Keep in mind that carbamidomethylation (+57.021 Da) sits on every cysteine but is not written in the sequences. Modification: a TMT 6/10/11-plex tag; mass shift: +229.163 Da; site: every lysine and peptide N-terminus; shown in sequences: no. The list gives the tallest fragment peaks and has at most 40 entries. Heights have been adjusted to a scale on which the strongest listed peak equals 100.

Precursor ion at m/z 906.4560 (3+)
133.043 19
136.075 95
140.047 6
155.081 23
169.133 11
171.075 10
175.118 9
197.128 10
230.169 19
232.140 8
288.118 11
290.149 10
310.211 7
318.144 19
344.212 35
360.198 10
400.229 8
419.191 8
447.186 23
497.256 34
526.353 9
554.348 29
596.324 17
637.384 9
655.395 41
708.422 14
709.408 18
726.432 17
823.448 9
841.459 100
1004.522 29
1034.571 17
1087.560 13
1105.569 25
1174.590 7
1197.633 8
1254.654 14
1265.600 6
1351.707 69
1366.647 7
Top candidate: NPLTADYTCTPGYEPVLVHQGR (confidence 0.99)
Mods: only the fixed ones; Monoisotopic mass: 2716.3482 Da; Mass error: -0.7 ppm; Backbone bonds with an ion: 18 of 21; Protein match: MACPF domain-containing protein (NEMVEDRAFT_v1g115372, A7SEK6); Measured neutral mass: 2716.346 Da
Marked peaks:
133.043 19 imm. C(cam)
136.075 95 imm. Y
140.047 6 n/a
155.081 23 internal PG
169.133 11 internal PV-CO
171.075 10 n/a
175.118 9 y1
197.128 10 internal PV
230.169 19 whole tag
232.140 8 y2
288.118 11 internal TAD
290.149 10 y5-NH3++
310.211 7 internal PVL
318.144 19 internal PGY
344.212 35 b1
360.198 10 y3
400.229 8 n/a
419.191 8 internal TPGY
447.186 23 internal PGYE
497.256 34 y4
526.353 9 a3
554.348 29 b3
596.324 17 y5
637.384 9 b4-H2O
655.395 41 b4
708.422 14 b5-H2O
709.408 18 y6
726.432 17 b5
823.448 9 b6-H2O
841.459 100 b6
1004.522 29 b7
1034.571 17 y9
1087.560 13 b8-H2O
1105.569 25 b8
1174.590 7 n/a
1197.633 8 y10
1254.654 14 y11
1265.600 6 b9
1351.707 69 y12
1366.647 7 b10

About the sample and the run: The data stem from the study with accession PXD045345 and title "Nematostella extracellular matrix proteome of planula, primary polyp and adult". The material is from Nematostella vectensis. Sample conditions: material: decellularized mesoglea (extracellular matrix). Digestion was done with trypsin. Source instrument: Q Exactive.